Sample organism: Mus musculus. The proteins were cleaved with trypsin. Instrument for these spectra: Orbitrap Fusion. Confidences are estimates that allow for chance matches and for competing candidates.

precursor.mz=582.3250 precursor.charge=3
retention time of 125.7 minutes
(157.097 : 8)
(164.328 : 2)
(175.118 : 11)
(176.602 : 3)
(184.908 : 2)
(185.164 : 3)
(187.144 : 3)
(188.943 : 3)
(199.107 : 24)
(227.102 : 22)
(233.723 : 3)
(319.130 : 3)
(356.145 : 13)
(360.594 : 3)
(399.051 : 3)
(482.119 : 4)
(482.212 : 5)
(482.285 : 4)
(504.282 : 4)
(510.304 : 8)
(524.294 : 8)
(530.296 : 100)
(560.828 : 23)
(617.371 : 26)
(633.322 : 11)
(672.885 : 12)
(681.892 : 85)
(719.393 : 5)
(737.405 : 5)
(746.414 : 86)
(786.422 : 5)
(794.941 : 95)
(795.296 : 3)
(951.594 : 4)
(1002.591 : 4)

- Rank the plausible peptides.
  #1 GVPEELTGLLEYLRR (almost certain, 99%)

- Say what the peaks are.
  [(530.296, "y13³⁺"), (794.941, "y13²⁺"), (746.414, "y12²⁺"), (681.892, "y11²⁺"), (617.371, "y10²⁺"), (199.107, "internal-PE-CO"), (560.828, "y9²⁺"), (227.102, "internal-PE"), (356.145, "internal-PEE"), (672.885, "y11-H2O²⁺"), (175.118, "y1"), (510.304, "y8²⁺"), (157.097, "b2"), (737.405, "y12-H2O²⁺"), (786.422, "y13-NH3²⁺")]